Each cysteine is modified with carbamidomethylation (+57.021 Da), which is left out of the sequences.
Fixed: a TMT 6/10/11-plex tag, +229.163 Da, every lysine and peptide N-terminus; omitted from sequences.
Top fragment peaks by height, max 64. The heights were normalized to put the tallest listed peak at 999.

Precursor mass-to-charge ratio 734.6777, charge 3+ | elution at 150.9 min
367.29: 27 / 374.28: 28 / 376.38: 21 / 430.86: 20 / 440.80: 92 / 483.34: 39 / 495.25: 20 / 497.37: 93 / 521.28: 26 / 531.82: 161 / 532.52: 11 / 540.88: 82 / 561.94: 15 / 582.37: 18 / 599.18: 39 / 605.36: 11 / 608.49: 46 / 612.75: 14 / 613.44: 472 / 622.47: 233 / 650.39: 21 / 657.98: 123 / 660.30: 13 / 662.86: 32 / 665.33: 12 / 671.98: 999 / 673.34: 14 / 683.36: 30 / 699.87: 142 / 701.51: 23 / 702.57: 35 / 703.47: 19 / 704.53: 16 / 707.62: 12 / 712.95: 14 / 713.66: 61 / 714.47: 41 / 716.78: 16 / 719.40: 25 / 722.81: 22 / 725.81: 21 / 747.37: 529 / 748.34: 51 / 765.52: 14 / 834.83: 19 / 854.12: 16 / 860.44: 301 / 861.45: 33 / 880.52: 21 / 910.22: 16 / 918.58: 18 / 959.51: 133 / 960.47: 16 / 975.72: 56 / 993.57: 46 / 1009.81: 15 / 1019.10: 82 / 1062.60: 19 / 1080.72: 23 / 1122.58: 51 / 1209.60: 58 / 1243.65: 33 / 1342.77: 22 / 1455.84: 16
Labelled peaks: b9++ 671.98 | y6+ 747.37 | b8-H2O++ 613.44 | y7+ 860.44 | a3+ or b8++ 622.47 | b7-H2O++ 531.82 | y8+ 959.51 | b6++ 497.37 | b5++ 440.80 | b15++ 1019.10 | b7++ 540.88 | y10+ 1209.60 | b14++ 975.72 | y6+ isotope 748.34 | y9+ 1122.58 | b6+ 993.57 | y7+ isotope 861.45 | b8+ 1243.65 | b9-H2O++ 662.86 | b1+ 367.29 | y4+ 521.28 | b7+ 1080.72 | b9+ 1342.77 | b5+ 880.52 | y7++ 430.86 | y8+ isotope 960.47 | b10+ 1455.84
Match: HPWDDISYVLPEHMSM[Oxidation] 0.98
Chemical formula: C96[13C]4H145N22[15N]O29S2; Calculated monoisotopic mass: 2201.0125 Da; Mass error: -0.5 ppm; Matched intensity: 78%; Bonds covered: 10 of 15; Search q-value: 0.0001; From protein: ATP-citrate synthase (ACLY, P53396); Position in protein: 1086-1101; Taxon: Homo sapiens; Precursor neutral mass: 2201.011 Da; Residues the ladder does not order: P2-D5, P11-E12, H13-M14

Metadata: organism=Homo sapiens. Recorded for this sample: run type: fraction series; strain: Jurkat; material: cells; health: T-cell acute lymphoblastic leukemia cell line; time: 4 hours; tmt channels: vehicle (DMSO) x3, ALV1 1 µM, ALV2 1 µM; fraction: 17. The proteins had been digested by trypsin. How were the spectra acquired? On Orbitrap Fusion Lumos, using CID. The fragment scans are low resolution (about ±0.5 m/z).